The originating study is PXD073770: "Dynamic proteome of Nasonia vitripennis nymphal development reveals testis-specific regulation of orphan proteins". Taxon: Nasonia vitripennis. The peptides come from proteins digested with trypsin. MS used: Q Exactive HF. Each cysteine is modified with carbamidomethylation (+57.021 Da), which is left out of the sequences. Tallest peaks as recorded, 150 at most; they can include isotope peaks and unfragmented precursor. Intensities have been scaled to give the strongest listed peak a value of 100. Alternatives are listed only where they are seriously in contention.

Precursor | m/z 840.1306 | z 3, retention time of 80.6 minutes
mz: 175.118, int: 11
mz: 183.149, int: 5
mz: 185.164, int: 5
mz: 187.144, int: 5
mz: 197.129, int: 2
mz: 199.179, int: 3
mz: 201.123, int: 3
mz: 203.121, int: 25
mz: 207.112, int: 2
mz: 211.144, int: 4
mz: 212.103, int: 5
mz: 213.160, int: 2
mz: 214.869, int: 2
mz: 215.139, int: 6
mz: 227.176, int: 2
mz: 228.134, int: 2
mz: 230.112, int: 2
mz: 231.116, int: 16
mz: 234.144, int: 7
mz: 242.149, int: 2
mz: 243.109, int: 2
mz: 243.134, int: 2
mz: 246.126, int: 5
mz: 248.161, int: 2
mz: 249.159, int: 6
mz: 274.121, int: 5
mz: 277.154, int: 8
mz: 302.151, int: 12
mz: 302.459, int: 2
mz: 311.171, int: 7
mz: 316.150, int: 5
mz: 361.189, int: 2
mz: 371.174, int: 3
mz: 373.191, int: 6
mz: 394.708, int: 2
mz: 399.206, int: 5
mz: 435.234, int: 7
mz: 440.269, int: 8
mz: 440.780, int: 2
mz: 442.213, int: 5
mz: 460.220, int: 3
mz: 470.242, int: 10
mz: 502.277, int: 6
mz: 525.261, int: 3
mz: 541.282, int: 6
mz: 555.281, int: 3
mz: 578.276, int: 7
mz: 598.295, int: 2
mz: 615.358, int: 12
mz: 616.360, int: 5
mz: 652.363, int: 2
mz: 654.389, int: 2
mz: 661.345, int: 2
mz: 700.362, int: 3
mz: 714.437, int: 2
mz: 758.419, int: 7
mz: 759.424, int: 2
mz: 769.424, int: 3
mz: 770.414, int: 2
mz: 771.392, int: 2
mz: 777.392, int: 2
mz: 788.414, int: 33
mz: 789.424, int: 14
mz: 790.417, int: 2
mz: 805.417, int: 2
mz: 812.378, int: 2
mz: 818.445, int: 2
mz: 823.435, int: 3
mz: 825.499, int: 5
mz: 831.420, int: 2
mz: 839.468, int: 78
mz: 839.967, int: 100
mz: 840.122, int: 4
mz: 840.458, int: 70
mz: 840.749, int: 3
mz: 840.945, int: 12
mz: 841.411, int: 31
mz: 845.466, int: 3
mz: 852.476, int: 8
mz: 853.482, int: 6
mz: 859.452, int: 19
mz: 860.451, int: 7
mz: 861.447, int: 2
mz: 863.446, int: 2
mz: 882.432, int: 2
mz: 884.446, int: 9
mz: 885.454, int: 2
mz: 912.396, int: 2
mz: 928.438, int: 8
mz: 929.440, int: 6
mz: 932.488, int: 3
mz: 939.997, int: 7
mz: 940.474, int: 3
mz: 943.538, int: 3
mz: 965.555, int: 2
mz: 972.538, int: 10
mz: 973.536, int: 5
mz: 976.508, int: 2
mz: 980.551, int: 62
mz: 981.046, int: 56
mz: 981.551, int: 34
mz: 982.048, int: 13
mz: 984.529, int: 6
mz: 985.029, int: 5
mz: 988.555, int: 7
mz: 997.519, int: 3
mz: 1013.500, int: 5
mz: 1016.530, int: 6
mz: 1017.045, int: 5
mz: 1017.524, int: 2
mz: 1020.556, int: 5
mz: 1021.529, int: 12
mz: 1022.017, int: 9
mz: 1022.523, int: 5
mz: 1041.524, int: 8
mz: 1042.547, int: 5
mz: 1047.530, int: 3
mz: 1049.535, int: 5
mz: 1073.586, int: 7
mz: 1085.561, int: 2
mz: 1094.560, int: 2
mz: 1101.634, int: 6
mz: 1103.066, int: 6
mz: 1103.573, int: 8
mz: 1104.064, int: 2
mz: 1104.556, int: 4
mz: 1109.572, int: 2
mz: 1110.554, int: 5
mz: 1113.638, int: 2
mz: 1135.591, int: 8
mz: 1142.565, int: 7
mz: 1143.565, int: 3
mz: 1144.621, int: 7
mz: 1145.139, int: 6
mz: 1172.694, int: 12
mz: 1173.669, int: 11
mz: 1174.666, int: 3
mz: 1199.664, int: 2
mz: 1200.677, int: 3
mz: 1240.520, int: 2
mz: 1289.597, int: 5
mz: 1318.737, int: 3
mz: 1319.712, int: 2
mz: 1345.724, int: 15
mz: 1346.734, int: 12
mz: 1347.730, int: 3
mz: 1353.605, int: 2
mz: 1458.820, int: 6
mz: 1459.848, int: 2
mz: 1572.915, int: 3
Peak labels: 183.149 internal LP-28, 187.144 internal LT-28, 197.129 internal VP, 199.179 internal IL-28, 203.121 a2, 211.144 internal LP, 215.139 internal LT, 227.176 internal IL, 230.112 y4-18^2+, 231.116 b2, 234.144 y2, 242.149 internal VAA, 249.159 internal LY-28, 277.154 internal LY, 302.151 b3, 373.191 b4, 394.708 y7^2+, 442.213 b5-18, 460.220 b5, 502.277 internal PPGHI, 541.282 b6-18, 578.276 y5, 615.358 internal PPGHIL, 616.360 internal PPGHIL isotope, 770.414 y7-18, 771.392 y7-17, 788.414 y7, 789.424 y7 isotope, 840.122 precursor^3+, 859.452 y8, 860.451 y8 isotope, 861.447 y8 2nd isotope, 972.538 y9, 973.536 y9 isotope, 980.551 y18^2+, 981.046 y18^2+ isotope, 981.551 y18^2+ 2nd isotope, 982.048 y18^2+ 3rd isotope, 1042.547 b11-18, 1073.586 y20^2+, 1135.591 y10, 1144.621 y22^2+, 1345.724 y12, 1346.734 y12 isotope, 1347.730 y12 2nd isotope, 1458.820 y13
Peptide matches:
#1 MVAASVPPGHILPLYIAPLTNESK (prob. 0.99)
Modified residues: none; Formula: C116H188N28O32S; Share of listed intensity explained: 41%; Bonds covered: 13 of 23; Protein match: Tripeptidyl-peptidase 2 (100122357, A0A7M7IQV3); Species: Nasonia vitripennis; Order not fixed by the main ion series: M1-V2, P7-I11, P13-L14, P18-L19, T20-E22, S23-K24